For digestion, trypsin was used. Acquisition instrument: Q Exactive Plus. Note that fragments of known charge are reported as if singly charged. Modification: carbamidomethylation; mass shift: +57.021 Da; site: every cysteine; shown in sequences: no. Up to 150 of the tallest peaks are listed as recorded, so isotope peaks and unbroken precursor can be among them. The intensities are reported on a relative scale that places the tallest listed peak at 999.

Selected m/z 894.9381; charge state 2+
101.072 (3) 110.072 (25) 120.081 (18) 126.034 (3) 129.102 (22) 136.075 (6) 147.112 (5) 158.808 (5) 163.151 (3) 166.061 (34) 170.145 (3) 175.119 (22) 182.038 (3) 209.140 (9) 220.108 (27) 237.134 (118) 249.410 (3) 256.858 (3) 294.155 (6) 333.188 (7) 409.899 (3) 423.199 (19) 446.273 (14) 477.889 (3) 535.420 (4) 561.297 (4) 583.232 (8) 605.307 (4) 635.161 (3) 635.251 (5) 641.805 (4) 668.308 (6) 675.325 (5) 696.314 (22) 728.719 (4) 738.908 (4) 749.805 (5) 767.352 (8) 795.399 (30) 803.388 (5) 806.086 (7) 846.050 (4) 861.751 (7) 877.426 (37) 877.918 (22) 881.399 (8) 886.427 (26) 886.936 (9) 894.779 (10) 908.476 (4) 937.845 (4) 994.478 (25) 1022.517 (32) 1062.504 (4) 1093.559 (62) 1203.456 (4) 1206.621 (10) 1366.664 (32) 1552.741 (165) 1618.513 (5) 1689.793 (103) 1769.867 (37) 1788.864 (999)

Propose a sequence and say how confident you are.
VHGECIANLSFDITGR (99%)

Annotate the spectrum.
1788.864 [precursor]; 1552.741 [y14]; 237.134 [b2]; 1689.793 [y15]; 1093.559 [y10]; 1022.517 [y9]; 1366.664 [y12]; 795.399 [y7]; 886.427 [precursor-NH3++]; 110.072 [immonium H]; 994.478 [b9]; 696.314 [b6]; 175.119 [y1]; 423.199 [b4]; 120.081 [immonium F]; 446.273 [y4]; 209.140 [a2]; 886.936 [precursor-NH3++ isotope]; 767.352 [b7]; 583.232 [b5]; 881.399 [b8]; 333.188 [y3]; 294.155 [b3]; 675.325 [y12-NH3++]; 908.476 [y8]; 561.297 [y5]